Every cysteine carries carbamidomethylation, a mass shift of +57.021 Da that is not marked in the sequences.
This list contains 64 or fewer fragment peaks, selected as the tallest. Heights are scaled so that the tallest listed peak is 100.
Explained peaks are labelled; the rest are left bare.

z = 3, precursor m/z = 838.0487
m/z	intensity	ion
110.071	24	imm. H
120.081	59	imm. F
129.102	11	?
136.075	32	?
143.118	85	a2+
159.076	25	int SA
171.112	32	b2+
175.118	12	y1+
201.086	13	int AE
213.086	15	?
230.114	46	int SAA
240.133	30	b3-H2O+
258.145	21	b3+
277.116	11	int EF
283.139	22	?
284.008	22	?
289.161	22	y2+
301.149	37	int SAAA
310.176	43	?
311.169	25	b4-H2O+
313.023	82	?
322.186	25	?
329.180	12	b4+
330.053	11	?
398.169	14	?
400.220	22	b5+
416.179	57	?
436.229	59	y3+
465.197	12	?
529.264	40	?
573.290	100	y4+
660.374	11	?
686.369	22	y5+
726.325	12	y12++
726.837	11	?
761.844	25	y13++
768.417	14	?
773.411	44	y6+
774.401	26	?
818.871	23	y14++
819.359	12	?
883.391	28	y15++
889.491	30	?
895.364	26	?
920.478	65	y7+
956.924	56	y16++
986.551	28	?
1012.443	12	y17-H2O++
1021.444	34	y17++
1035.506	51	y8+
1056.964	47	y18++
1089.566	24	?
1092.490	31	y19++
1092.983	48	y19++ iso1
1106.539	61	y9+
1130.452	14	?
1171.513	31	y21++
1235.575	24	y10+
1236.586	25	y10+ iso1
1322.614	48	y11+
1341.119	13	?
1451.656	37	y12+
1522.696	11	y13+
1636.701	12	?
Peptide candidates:
#1 AVSAAAEFENAESEADFSIHFNR (prob. 0.99)
Bonds covered: 21 of 22
Precursor neutral mass: 2511.124 Da
Stretches of unproven order: A1-V2

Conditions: The specimen is from Homo sapiens. These are HCD spectra.